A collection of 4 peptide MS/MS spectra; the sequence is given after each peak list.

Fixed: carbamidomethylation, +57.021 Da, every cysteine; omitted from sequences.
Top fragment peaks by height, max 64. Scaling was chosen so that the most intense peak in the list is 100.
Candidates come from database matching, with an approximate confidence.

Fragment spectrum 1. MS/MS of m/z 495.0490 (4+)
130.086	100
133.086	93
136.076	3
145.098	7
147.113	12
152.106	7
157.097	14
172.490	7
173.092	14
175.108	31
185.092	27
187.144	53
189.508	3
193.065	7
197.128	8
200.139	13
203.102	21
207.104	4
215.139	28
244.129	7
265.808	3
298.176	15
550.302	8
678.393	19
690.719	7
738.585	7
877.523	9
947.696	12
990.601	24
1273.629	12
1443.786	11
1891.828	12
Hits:
1. TTLTAALTTILAKKFGGAAK [90%]
Matched intensity: 66%; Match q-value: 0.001; Residues the ladder does not order: L3-I10, A12-K13, F15-G17
Labelled peaks:
| m/z | ion |
|---|---|
| 130.09 | y1-NH3 |
| 145.10 | y3 2+ |
| 147.11 | y1 |
| 173.09 | int. TA |
| 175.11 | a2 |
| 185.09 | b2-H2O |
| 187.14 | int. TL-CO |
| 197.13 | int. TL-H2O |
| 200.14 | y2-H2O |
| 203.10 | b2 |
| 215.14 | int. TL |
| 244.13 | int. TAA |
| 298.18 | b3-H2O |
| 550.30 | y6 |
| 678.39 | y7 |
| 877.52 | y9 |
| 990.60 | y10 |

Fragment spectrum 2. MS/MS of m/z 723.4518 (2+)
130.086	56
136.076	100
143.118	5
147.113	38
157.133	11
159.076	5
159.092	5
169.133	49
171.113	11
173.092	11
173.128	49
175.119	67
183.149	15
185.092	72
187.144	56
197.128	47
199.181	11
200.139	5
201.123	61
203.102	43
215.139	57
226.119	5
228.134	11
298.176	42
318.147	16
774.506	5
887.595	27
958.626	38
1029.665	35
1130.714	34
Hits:
1. TTLTAALTTILAKK [99%]
Matched intensity: 40%; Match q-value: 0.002; Residues the ladder does not order: T8-K13
Labelled peaks:
| m/z | ion |
|---|---|
| 130.09 | y1-NH3 |
| 147.11 | y1 |
| 185.09 | b2-H2O |
| 203.10 | b2 |
| 298.18 | b3-H2O |
| 774.51 | y7 |
| 887.60 | y8 |
| 958.63 | y9 |
| 1029.67 | y10 |
| 1130.71 | y11 |

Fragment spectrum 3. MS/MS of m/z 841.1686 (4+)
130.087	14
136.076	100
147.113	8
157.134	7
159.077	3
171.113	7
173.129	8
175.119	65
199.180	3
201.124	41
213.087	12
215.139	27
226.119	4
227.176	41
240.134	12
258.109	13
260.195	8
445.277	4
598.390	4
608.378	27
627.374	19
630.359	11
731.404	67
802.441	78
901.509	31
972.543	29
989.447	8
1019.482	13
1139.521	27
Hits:
1. EAGYTAVVSHRSGETEDSTIADIAVATNAGQIK [90%]
Matched intensity: 59%; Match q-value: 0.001; Residues the ladder does not order: E1-G3, Y4-T19, I20-I23, N28-A29, G30-Q31
Labelled peaks:
| m/z | ion |
|---|---|
| 130.09 | y1-NH3 |
| 136.08 | Y immonium |
| 147.11 | y1 |
| 171.11 | int. AV |
| 215.14 | int. TI |
| 258.11 | b3 |
| 260.20 | y2 |
| 445.28 | y4 |
| 630.36 | y6 |
| 731.40 | y7 |
| 802.44 | y8 |
| 901.51 | y9 |
| 972.54 | y10 |
| 989.45 | b19 2+ |

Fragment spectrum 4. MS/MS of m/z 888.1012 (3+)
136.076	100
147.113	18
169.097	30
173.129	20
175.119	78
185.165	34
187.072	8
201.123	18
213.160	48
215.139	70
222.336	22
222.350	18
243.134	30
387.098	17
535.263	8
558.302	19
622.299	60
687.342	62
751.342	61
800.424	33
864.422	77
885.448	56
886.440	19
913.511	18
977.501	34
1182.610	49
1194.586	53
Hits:
1. EILDSRGNPTVECDVLLESGVM(+15.99)GR [90%]
Matched intensity: 73%; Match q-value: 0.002; Residues the ladder does not order: E1-I2, L3-N8, P9-V11, E12-V15, G20-G23
Labelled peaks:
| m/z | ion |
|---|---|
| 173.13 | int. TV-CO |
| 175.12 | y1 |
| 185.17 | int. VL-CO |
| 201.12 | int. TV |
| 213.16 | int. VL |
| 215.14 | a2 |
| 243.13 | b2 |
| 535.26 | y5 |
| 558.30 | y6-CH4SO |
| 622.30 | y6 |
| 687.34 | y7-CH4SO |
| 751.34 | y7 |
| 800.42 | y8-CH4SO |
| 864.42 | y8 |
| 885.45 | b8 |
| 913.51 | y9-CH4SO |
| 977.50 | y9 |
| 1182.61 | b11 |

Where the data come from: The protein sample was treated with trypsin for digestion. Acquisition instrument: Q Exactive.